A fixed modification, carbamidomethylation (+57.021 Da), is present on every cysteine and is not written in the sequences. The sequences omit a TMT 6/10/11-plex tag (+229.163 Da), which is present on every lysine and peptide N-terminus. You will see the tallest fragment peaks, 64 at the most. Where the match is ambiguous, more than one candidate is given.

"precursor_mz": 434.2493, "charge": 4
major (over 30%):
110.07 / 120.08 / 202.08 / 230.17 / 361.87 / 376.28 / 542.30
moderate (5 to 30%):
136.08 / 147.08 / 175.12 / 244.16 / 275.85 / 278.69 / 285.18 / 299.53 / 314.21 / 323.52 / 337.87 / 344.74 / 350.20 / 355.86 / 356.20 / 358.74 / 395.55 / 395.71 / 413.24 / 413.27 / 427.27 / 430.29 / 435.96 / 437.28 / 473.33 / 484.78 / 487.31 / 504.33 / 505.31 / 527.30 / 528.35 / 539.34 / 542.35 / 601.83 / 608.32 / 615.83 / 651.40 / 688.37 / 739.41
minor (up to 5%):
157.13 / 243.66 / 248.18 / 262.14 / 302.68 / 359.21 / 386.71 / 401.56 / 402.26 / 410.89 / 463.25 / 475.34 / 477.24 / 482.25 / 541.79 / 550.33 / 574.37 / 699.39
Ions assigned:
imm. H: 110.07
imm. F: 120.08
intact tag: 230.17
y2-17(2+): 244.16
b3(3+): 285.18
b4(3+): 323.52
b2(2+): 358.74
b1: 359.21
b5(3+): 361.87
y1: 376.28
b6(3+): 410.89
b3(2+): 427.27
b4(2+): 484.78
y2-17: 487.31
y2: 504.33
b5(2+): 542.30
b6(2+): 615.83
y3: 651.40
Rank 1: EKHDDFQK
Probability: 98%
Elemental formula: C69[13C]12H127N16[15N]3O22
Calculated monoisotopic mass: 1732.9717 Da
Precursor mass error: -2.1 ppm
Explained intensity: 60%
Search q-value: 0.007
Measured neutral mass: 1732.968 Da

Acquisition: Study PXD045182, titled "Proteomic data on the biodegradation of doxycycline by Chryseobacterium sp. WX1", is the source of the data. The sample derives from Chryseobacterium sp. P567. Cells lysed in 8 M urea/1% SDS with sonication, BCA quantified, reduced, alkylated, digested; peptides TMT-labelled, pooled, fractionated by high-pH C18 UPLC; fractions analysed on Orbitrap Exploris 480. Conditions of this sample: strain: WX1; material: cells; time: 24 h; medium: doxycycline degradation medium. Digestion: trypsin. Fragmentation: HCD; instrument: Orbitrap Exploris 480.